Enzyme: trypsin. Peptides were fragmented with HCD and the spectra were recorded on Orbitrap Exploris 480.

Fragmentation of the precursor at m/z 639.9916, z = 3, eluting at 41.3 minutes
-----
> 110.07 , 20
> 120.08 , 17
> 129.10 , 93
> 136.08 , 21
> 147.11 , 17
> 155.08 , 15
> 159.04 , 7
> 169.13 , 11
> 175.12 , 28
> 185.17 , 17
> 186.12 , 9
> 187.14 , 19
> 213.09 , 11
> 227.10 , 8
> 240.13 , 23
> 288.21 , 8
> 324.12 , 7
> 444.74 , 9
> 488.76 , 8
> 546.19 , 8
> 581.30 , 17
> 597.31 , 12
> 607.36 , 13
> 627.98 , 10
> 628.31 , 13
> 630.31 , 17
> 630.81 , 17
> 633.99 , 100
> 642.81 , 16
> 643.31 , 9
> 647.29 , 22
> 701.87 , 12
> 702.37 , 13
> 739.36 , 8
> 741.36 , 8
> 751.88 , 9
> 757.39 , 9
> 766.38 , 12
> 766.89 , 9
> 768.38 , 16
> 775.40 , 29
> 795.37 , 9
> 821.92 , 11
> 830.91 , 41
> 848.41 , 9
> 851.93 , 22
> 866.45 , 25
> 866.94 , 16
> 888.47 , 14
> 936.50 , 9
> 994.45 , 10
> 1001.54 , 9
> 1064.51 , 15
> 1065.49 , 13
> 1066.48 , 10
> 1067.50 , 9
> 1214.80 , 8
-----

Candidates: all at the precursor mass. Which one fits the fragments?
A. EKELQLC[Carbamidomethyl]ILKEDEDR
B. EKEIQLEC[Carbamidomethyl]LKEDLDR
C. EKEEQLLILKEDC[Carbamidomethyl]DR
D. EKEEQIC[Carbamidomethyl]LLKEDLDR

D, EKEEQIC[Carbamidomethyl]LLKEDLDR. b and y ions matched: 3 for A, 7 for B, 5 for C and 10 for D.

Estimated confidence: high, 99%
Fragment ions:
175.12 → y1
240.13 → b2-H2O
444.74 → y7++
581.30 → y9++
633.99 → prec-H2O+++
647.29 → y5
701.87 → y11++
702.37 → y11++ isotope
739.36 → b6-H2O
757.39 → y6-H2O
766.38 → y12++
775.40 → y6
821.92 → y13-H2O++
830.91 → y13++
888.47 → y7
1001.54 → y8